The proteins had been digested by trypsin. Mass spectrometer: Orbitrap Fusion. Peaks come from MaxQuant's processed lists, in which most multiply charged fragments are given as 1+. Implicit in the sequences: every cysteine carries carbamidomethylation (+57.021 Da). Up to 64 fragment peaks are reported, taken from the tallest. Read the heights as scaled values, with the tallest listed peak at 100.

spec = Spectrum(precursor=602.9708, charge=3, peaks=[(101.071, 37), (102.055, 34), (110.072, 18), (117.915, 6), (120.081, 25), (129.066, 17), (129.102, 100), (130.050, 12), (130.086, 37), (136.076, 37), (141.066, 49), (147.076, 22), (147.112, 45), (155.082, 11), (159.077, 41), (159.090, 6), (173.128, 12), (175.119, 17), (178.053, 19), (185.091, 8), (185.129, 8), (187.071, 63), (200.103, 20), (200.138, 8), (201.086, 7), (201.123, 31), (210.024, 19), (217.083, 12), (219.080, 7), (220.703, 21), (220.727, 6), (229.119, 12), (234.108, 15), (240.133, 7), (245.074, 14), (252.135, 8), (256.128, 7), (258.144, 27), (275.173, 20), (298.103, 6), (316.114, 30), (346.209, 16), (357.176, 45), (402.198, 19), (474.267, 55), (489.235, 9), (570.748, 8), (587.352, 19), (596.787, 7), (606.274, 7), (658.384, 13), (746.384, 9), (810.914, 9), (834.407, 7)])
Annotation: 147.112: y1, 275.173: y2, 346.209: y3, 474.267: y5, 587.352: y6, 658.384: y7, 810.914: y15++, 187.071: b2, 316.114: b3, 834.407: b7, 129.102: y1-H2O, 130.086: y1-NH3, 258.144: y2-NH3, 298.103: b3-H2O, 159.077: a2, 200.103: internal GAA, 101.071: imm Q, 102.055: imm E, 136.076: imm Y
Proposed sequence: ADEAYRKADEALGAAQK, 0.99
Error: -0.1 ppm
Matched intensity: 55%
Cleavages seen: 9 of 16
Neutral mass: 1805.891 Da
Order taken from the database: A1-D2, A4-K7, A8-E10, G13-A14